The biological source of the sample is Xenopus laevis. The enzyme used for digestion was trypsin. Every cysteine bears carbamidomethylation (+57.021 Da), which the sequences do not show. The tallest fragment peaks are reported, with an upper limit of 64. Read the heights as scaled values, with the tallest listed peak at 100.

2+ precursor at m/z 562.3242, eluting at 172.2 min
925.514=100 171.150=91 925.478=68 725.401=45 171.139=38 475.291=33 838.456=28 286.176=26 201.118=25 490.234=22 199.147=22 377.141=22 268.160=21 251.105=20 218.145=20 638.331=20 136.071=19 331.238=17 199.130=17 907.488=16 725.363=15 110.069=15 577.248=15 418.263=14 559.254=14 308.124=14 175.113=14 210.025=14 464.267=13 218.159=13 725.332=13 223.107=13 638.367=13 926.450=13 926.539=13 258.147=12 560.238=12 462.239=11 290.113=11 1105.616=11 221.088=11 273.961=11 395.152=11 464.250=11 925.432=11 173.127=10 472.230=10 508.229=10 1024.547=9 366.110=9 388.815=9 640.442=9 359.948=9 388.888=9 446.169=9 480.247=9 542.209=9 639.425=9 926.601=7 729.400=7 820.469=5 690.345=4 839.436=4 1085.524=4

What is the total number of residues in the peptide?
11 residues.

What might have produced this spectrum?
VVSLSYGSIAK
How sure: 99%

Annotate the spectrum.
y2 +AK (218.145) | y3 +I (331.238) | y4 +S (418.263) | y5 +G (475.291) | y6 +Y (638.367) | y7 +S (725.401) | y8 +L (838.456) | y9 +S (925.514) | y10 +V (1024.547) | b2 +VV (199.147) | b3 +S (286.176) | y2-NH3 (201.118) | y8-H2O (820.469) | y9-H2O (907.488) | b3-H2O (268.160) | a2 (171.150) | internal SY-CO (223.107) | internal SY (251.105) | internal GSI (258.147) | internal SYG-H2O (290.113) | internal SYG (308.124)

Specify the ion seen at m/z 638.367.
m/z 638.367 is assigned as y6, that is, the last 6 residues (YGSIAK), charge 1+.

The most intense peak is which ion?
m/z 925.514 is identified as y9, representing the last 9 residues (SLSYGSIAK), charge 1+.